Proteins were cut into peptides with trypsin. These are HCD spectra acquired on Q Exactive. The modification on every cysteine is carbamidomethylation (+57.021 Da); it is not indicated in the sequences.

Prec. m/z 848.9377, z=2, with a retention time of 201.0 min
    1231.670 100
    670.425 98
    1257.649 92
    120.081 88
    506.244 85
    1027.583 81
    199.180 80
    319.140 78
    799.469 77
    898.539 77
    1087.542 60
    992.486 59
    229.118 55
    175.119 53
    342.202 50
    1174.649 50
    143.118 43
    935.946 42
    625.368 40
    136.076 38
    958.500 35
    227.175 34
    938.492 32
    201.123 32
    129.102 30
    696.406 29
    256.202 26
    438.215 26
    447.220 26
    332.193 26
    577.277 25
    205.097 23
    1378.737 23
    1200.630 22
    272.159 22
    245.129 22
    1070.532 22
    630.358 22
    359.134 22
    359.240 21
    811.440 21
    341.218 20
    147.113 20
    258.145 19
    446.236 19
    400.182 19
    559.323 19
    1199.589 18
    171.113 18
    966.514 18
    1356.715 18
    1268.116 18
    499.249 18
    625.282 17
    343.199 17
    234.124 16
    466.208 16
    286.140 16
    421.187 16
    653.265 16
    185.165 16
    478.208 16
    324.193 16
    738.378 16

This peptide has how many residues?
15 residues long.

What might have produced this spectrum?
FGNFGFEVEPTIALR (prob. 99%)

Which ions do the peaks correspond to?
imm(F) 120.081, y1 175.119, b2 205.097, b3 319.140, y3 359.240, a4 438.215, b4 466.208, y6 670.425, y13-NH3++ 738.378, y7 799.469, y8 898.539, y9 1027.583, y10 1174.649, y11 1231.670, y12 1378.737
Another precursor seems to contribute: EVLVGIEFDAPQGPVK, 2+, precursor 849.46. Ions: y1 147.113, b2 229.118, b3 342.202, y6 625.368, y7 696.406, y9 958.500, y10 1087.542, y11 1200.630, y12 1257.649, y13 1356.715